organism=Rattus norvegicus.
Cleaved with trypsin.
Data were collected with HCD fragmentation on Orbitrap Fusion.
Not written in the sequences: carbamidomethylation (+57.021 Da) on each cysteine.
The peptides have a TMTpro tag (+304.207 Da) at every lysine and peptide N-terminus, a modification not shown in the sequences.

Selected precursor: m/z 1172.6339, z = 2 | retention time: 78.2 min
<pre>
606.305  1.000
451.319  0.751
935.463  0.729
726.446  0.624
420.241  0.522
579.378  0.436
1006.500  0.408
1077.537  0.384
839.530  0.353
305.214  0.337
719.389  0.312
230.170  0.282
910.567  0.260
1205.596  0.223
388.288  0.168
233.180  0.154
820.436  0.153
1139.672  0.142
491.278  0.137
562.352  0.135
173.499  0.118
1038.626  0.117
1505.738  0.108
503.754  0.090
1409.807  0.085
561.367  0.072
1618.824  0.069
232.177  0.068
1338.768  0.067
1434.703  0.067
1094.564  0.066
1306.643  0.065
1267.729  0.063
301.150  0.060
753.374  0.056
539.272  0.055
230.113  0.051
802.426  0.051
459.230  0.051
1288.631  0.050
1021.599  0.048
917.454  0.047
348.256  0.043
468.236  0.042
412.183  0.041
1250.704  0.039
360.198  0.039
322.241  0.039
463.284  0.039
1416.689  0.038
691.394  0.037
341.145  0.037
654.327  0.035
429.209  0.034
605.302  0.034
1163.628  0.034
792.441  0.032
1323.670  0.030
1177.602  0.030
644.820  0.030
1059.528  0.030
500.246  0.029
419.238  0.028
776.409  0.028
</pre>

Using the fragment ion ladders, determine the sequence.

Since the precursor at m/z 1172.6339 has charge 2+, its neutral mass is 2343.253 Da.

y ladder (C-terminus first), start = water + proton (19.018):
y1 451.319: +432.301 = K(+304.21)
y2 579.378: +128.059 = Q
y3 726.446: +147.068 = F
y4 839.530: +113.084 = L/I
y5 910.567: +71.037 = A
y6 1038.626: +128.059 = Q
y7 1139.672: +101.046 = T
y8 1267.729: +128.057 = Q
y9 1338.768: +71.039 = A
y10 1409.807: +71.039 = A
Remainder from the last y ion to MH+: 934.45 = an unassigned stretch

With a proton (1.007) as the starting point, the b ladder from the N-terminus reads:
b1 420.241: +419.234 = D with the terminal +304.21
b2 491.278: +71.037 = A
b3 606.305: +115.027 = D
b4 719.389: +113.084 = L/I
b5 820.436: +101.047 = T
b6 935.463: +115.027 = D
b7 1006.500: +71.037 = A
b8 1077.537: +71.037 = A
b9 1205.596: +128.059 = Q
b10 1306.643: +101.047 = T
b11 1434.703: +128.060 = Q
b12 1505.738: +71.035 = A
b13 1618.824: +113.086 = L/I
Last b ion to whole peptide (MH+, less water): 707.43 = an unassigned stretch

Assigned peptide DADLTDAAQTQALFQK, theoretical mass 2343.257 Da. Telling L from I takes more than these masses.

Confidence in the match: 99%
Fragment matches:
  230.113 internal QT
  301.150 internal AQT
  305.214 whole tag
  420.241 b1
  429.209 internal AQTQ
  451.319 y1
  463.284 a2
  491.278 b2
  561.367 y2-H2O
  562.352 y2-NH3
  579.378 y2
  606.305 b3
  691.394 a4
  719.389 b4
  726.446 y3
  792.441 a5
  802.426 b5-H2O
  820.436 b5
  839.530 y4
  910.567 y5
  917.454 b6-H2O
  935.463 b6
  1006.500 b7
  1021.599 y6-NH3
  1038.626 y6
  1059.528 b8-H2O
  1077.537 b8
  1139.672 y7
  1163.628 precursor-H2O^2
  1177.602 a9
  1205.596 b9
  1250.704 y8-NH3
  1267.729 y8
  1288.631 b10-H2O
  1306.643 b10
  1338.768 y9
  1409.807 y10
  1416.689 b11-H2O
  1434.703 b11
  1505.738 b12
  1618.824 b13